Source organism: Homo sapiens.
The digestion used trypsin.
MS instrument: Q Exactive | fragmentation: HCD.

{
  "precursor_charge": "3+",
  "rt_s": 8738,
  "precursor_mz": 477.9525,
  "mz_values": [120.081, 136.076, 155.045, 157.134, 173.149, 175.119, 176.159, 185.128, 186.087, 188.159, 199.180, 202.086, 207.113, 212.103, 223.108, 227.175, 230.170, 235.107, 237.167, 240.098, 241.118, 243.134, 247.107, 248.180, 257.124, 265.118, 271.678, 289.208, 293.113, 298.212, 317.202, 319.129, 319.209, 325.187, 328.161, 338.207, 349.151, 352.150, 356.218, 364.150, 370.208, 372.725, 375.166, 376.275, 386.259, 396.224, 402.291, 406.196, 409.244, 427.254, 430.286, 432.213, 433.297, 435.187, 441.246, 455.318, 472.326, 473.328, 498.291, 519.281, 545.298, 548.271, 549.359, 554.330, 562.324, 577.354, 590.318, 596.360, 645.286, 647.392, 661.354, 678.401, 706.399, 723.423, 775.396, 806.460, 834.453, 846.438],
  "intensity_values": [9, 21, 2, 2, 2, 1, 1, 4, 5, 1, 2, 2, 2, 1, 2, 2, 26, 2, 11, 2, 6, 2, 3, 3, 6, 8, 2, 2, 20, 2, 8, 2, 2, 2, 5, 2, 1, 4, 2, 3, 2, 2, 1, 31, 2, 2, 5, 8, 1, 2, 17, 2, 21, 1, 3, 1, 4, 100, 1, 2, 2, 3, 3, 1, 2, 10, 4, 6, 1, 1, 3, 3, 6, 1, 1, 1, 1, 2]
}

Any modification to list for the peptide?
Yes. To report: a TMT 6/10/11-plex tag on K11.

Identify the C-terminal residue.
K, that is, lysine.

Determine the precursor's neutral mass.
A neutral mass of 1430.836 Da follows from (m/z − 1.00728) × 3.

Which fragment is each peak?
376.275 y1 +K[TMT6plex]; 473.328 y2 +P; 237.167 y2++; 293.113 b2 +YE; 406.196 b3 +I; 519.281 b4 +L; 590.318 b5 +A; 661.354 b6 +A; 775.396 b7 +N; 846.438 b8 +A; 455.318 y2-H2O; 265.118 a2; 562.324 a5; 157.134 int(LA-CO); 185.128 int(LA); 186.087 int(AN); 199.180 int(IL-CO); 227.175 int(IL); 243.134 int(EI); 257.124 int(AAN); 298.212 int(ILA); 328.161 int(AANA); 338.207 int(EIL-H2O); 356.218 int(EIL); 370.208 int(LAAN); 396.224 int(NAIP); 427.254 int(EILA); 136.076 immonium Y; 230.170 intact tag

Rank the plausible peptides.
YEILAANAIPK[TMT6plex]
Reliability: 0.99